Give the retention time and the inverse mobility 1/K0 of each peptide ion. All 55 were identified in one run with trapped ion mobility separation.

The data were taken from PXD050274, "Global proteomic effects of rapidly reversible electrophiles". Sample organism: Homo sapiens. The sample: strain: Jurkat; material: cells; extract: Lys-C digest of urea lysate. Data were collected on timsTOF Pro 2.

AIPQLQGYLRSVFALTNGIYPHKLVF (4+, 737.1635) RT 53.0 min; 1/K0 = 0.920
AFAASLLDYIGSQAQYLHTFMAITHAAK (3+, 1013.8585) RT 54.2 min; 1/K0 = 1.171
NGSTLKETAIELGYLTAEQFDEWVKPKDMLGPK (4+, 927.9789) RT 50.7 min; 1/K0 = 1.054
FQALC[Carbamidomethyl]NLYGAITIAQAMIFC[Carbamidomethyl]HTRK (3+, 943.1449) RT 53.7 min; 1/K0 = 1.152
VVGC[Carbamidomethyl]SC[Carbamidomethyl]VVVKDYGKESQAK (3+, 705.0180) RT 21.5 min; 1/K0 = 0.910
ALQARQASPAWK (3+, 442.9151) RT 20.9 min; 1/K0 = 0.749
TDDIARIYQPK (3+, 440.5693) RT 25.7 min; 1/K0 = 0.759
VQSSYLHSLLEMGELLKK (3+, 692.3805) RT 43.0 min; 1/K0 = 0.933
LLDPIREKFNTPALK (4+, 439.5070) RT 32.2 min; 1/K0 = 0.751
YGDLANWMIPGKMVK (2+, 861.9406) RT 38.7 min; 1/K0 = 1.093
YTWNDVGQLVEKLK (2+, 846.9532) RT 42.2 min; 1/K0 = 1.140
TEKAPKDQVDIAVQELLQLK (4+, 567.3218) RT 42.7 min; 1/K0 = 0.871
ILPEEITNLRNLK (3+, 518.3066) RT 34.4 min; 1/K0 = 0.804
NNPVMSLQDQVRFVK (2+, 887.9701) RT 34.5 min; 1/K0 = 1.122
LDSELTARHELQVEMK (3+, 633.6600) RT 27.6 min; 1/K0 = 0.882
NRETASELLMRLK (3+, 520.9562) RT 29.9 min; 1/K0 = 0.816
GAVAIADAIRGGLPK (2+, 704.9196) RT 34.2 min; 1/K0 = 1.017
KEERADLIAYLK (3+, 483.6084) RT 29.8 min; 1/K0 = 0.812
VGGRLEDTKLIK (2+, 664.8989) RT 22.0 min; 1/K0 = 0.945
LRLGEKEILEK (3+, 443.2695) RT 24.5 min; 1/K0 = 0.763
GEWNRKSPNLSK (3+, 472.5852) RT 17.2 min; 1/K0 = 0.709
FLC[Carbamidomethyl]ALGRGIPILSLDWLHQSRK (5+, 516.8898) RT 44.7 min; 1/K0 = 0.802
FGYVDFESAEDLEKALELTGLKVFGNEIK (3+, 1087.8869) RT 56.1 min; 1/K0 = 1.259
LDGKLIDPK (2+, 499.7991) RT 22.6 min; 1/K0 = 0.860
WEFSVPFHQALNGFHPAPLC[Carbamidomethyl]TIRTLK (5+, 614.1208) RT 42.0 min; 1/K0 = 0.914
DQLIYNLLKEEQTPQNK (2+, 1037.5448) RT 38.0 min; 1/K0 = 1.195
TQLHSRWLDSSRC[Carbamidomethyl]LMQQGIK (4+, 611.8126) RT 30.1 min; 1/K0 = 0.826
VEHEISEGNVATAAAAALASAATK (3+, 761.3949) RT 39.6 min; 1/K0 = 1.042
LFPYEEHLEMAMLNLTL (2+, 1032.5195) RT 54.2 min; 1/K0 = 1.180
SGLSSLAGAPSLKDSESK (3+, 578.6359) RT 27.9 min; 1/K0 = 0.767
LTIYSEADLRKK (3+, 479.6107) RT 24.4 min; 1/K0 = 0.731
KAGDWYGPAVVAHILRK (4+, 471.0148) RT 34.7 min; 1/K0 = 0.724
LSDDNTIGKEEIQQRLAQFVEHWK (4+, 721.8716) RT 42.0 min; 1/K0 = 0.904
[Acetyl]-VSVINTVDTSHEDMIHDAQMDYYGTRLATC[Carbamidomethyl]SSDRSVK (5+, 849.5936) RT 38.3 min; 1/K0 = 0.995
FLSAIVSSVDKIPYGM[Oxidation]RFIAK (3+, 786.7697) RT 39.9 min; 1/K0 = 1.016
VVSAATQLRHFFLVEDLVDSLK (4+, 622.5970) RT 47.8 min; 1/K0 = 0.899
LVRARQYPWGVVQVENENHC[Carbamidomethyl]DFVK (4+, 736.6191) RT 30.8 min; 1/K0 = 0.963
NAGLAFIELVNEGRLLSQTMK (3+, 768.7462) RT 50.2 min; 1/K0 = 0.982
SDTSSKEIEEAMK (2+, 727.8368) RT 22.4 min; 1/K0 = 1.010
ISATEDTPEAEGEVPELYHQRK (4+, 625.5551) RT 27.1 min; 1/K0 = 0.867
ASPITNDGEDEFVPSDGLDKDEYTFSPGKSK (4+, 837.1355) RT 33.5 min; 1/K0 = 1.014
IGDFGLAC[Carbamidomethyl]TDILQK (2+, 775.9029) RT 39.2 min; 1/K0 = 1.025
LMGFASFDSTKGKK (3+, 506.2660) RT 28.0 min; 1/K0 = 0.759
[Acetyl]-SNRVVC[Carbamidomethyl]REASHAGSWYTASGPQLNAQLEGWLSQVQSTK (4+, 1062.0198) RT 42.7 min; 1/K0 = 0.958
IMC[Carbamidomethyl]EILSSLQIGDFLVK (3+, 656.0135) RT 53.0 min; 1/K0 = 0.873
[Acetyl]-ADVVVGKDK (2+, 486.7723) RT 22.8 min; 1/K0 = 0.826
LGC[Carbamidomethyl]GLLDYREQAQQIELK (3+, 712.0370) RT 35.1 min; 1/K0 = 0.930
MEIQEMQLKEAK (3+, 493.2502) RT 26.7 min; 1/K0 = 0.792
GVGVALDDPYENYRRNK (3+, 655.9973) RT 26.8 min; 1/K0 = 0.872
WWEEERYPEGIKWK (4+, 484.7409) RT 32.6 min; 1/K0 = 0.800
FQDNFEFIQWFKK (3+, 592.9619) RT 44.0 min; 1/K0 = 0.831
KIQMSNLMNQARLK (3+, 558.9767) RT 28.2 min; 1/K0 = 0.817
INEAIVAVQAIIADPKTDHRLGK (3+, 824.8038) RT 37.5 min; 1/K0 = 1.011
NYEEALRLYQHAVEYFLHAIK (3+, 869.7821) RT 52.8 min; 1/K0 = 1.071
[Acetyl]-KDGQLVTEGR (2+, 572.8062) RT 23.4 min; 1/K0 = 0.888